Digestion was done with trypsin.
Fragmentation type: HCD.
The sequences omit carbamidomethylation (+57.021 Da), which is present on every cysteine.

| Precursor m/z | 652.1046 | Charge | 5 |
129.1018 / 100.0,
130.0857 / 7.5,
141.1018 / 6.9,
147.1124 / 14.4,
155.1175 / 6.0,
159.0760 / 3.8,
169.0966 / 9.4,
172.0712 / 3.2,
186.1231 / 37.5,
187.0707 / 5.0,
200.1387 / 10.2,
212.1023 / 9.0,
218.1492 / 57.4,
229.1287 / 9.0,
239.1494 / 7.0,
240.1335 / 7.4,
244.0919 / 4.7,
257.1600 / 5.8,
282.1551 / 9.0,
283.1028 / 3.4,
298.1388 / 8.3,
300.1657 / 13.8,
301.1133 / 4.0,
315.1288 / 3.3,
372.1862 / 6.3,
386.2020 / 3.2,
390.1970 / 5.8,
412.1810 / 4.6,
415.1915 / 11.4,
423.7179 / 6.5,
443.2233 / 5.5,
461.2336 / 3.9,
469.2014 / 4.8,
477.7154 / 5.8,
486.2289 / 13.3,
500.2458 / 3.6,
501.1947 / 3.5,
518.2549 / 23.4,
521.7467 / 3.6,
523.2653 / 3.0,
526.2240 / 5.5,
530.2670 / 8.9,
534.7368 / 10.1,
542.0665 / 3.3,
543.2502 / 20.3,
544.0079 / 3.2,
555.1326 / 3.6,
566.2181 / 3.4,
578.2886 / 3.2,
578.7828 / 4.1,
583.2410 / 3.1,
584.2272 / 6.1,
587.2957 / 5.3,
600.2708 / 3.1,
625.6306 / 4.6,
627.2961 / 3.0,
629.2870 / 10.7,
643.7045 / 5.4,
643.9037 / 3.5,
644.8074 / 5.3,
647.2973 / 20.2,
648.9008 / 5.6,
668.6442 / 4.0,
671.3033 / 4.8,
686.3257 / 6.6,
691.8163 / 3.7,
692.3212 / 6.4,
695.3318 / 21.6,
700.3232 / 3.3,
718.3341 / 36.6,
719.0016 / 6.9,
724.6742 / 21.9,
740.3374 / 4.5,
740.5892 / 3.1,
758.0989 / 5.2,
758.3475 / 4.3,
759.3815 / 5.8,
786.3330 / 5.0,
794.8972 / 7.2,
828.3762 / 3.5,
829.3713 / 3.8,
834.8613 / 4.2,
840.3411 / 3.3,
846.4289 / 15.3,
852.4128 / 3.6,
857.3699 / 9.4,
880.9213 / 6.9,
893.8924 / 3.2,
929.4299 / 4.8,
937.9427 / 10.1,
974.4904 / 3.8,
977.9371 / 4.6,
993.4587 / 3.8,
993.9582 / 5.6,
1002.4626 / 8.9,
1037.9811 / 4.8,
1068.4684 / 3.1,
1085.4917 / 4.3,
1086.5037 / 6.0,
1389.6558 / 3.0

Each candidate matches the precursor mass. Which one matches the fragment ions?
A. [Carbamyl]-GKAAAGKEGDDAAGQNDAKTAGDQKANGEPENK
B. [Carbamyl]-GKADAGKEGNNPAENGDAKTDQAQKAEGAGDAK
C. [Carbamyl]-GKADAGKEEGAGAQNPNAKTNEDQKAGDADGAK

Select B ([Carbamyl]-GKADAGKEGNNPAENGDAKTDQAQKAEGAGDAK).

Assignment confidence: 99%
Fragment assignments: 129.1018: y1-H2O, 130.0857: y1-NH3, 141.1018: internal PA-CO, 147.1124: y1, 159.0760: internal AD-CO, 169.0966: internal PA, 172.0712: internal GN, 186.1231: internal GK, 187.0707: internal AD, 200.1387: y2-H2O, 212.1023: b2-NH3, 218.1492: y2, 229.1287: b2, 244.0919: internal EN, 257.1600: internal QK, 282.1551: b3-H2O, 283.1028: internal EGN-H2O, 298.1388: internal PAE, 300.1657: b3, 301.1133: internal EGN, 315.1288: internal AEN, 372.1862: y4-H2O, 386.2020: internal KADA, 390.1970: y4, 412.1810: internal NPAE, 415.1915: b4, 423.7179: y9^2+, 443.2233: y5-H2O, 461.2336: y5, 469.2014: b5-NH3, 477.7154: b10-NH3^2+, 486.2289: b5, 500.2458: y6-H2O, 518.2549: y6, 523.2653: y11^2+, 526.2240: b6-NH3, 530.2670: y16^3+, 534.7368: b11-NH3^2+, 543.2502: b6, 578.2886: y12-H2O^2+, 578.7828: y12-NH3^2+, 584.2272: internal PAENGD, 587.2957: y12^2+, 625.6306: y19^3+, 627.2961: b13^2+, 629.2870: y7-H2O, 644.8074: y13^2+, 647.2973: y7, 668.6442: y20^3+, 686.3257: y14-H2O^2+, 691.8163: b14^2+, 692.3212: y21^3+, 695.3318: y14^2+, 700.3232: y8-H2O, 718.3341: y8, 724.6742: y22^3+, 759.3815: y15^2+, 794.8972: y16^2+, 834.8613: b17^2+, 846.4289: y9, 852.4128: y17^2+, 880.9213: y18^2+, 929.4299: y19-NH3^2+, 937.9427: y19^2+, 974.4904: y10, 993.4587: y20-H2O^2+, 993.9582: y20-NH3^2+, 1002.4626: y20^2+, 1037.9811: y21^2+, 1068.4684: b11-NH3, 1085.4917: b11, 1086.5037: y22^2+, 1389.6558: y14